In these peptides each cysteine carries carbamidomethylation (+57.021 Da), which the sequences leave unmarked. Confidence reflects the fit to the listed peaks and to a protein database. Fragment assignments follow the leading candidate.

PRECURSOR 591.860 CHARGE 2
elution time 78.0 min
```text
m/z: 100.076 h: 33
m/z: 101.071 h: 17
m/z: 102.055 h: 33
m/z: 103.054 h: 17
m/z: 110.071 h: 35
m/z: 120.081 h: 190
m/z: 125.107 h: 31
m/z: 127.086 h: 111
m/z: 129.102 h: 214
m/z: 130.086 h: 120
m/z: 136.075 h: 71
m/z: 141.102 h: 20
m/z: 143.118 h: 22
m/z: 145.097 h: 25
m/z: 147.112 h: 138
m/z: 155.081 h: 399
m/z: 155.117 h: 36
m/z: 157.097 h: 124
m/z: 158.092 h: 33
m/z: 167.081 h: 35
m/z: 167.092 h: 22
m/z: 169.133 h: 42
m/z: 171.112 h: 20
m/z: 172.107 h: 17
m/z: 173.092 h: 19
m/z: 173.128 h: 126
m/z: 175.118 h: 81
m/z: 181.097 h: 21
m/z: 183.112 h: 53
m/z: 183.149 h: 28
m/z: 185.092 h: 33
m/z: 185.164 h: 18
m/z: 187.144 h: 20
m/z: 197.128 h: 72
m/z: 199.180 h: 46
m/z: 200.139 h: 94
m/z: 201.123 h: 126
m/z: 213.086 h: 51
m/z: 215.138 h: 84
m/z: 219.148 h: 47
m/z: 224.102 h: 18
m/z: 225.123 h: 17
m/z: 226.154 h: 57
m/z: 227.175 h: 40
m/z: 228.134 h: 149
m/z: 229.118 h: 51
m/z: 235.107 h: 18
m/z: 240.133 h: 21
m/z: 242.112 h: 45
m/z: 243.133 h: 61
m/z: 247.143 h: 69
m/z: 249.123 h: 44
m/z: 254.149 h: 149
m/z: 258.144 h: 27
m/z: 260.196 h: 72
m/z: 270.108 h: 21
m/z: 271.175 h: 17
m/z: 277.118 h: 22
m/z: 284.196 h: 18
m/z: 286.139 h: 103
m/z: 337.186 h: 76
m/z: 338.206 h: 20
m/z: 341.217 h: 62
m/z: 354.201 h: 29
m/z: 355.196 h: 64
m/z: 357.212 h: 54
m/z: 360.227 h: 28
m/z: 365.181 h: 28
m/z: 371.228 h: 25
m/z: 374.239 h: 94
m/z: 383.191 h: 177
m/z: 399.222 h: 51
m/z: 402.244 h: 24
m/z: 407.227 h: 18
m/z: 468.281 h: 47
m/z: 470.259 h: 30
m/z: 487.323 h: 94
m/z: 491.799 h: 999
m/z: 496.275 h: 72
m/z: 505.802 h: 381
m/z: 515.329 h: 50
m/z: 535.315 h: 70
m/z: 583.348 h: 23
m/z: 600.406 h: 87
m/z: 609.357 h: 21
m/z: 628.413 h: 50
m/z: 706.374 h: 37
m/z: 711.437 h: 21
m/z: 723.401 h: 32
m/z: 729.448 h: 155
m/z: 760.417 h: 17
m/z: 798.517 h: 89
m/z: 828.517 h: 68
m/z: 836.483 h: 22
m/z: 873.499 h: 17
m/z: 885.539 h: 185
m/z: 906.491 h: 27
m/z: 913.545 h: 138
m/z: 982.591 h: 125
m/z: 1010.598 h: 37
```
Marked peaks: {"y9^2": 491.799, "y1-18": 129.102, "y8": 885.539, "internal PGVE": 383.191, "y6": 729.448, "internal PGV": 254.149, "y1": 147.112, "a2": 173.128, "b2": 201.123, "y9": 982.591, "y1-17": 130.086, "internal GVE": 286.139, "y3": 374.239, "y4": 487.323, "y5": 600.406, "b4-18": 337.186, "internal PGVEI": 496.275, "y2": 260.196, "y10^2": 535.315, "y7": 828.517, "b4": 355.196, "internal ILN": 341.217, "y3-17": 357.212, "b2-18": 183.112, "internal GVEI": 399.222, "internal SPG": 242.112, "immonium E": 102.055, "internal EILN": 470.259, "b9-17": 906.491, "p-17^2": 583.348, "y6-18": 711.437, "internal PGVEIL": 609.357, "internal SPG-18": 224.102}
Ranked matches: {"LSPGVEILNIK": "very strong, 99%"}
Calculated monoisotopic mass: 1181.7020 Da
Bonds covered: 10 of 10
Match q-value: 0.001
Order not shown by the fragments: none

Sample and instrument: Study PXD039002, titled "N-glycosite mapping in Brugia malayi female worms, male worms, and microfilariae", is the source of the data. Organism of origin: Brugia malayi. Protein digestion was performed with trypsin. Recorded with HCD fragmentation (instrument: Q Exactive).